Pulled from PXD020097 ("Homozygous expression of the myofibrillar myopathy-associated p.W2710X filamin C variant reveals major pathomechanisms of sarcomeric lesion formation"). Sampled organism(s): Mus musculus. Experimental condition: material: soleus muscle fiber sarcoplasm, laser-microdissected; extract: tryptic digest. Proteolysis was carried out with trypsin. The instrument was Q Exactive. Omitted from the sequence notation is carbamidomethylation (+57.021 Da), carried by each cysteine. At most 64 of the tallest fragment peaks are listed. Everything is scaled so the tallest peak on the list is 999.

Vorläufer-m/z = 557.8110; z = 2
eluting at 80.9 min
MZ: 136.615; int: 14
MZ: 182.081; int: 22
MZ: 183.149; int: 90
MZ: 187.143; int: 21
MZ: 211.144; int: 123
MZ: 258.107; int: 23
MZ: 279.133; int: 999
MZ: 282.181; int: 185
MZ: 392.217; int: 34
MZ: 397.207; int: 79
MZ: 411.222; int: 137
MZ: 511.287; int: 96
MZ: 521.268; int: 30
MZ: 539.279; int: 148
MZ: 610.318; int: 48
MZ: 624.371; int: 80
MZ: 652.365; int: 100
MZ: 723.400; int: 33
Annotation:
182.081: y1
279.133: y2
392.217: y3
282.181: b3
652.365: b7
723.400: b8
624.371: a7
183.149: internal PL-CO
211.144: internal PL
258.107: internal AEG
411.222: internal PLAE
539.279: internal PLAEGA
ID: IAPLAEGALPY
How sure: 0.98
Other contenders: n/a
Modifications: none
Error: +0.4 ppm
Explained intensity: 87%
Bond coverage: 5 of 10
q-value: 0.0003
Protein match: Electrogenic aspartate/glutamate antiporter SLC25A12, mitochondrial (Slc25a12, Q8BH59)
Protein's organism: Mus musculus
Peptide ends: one end was not made by the enzyme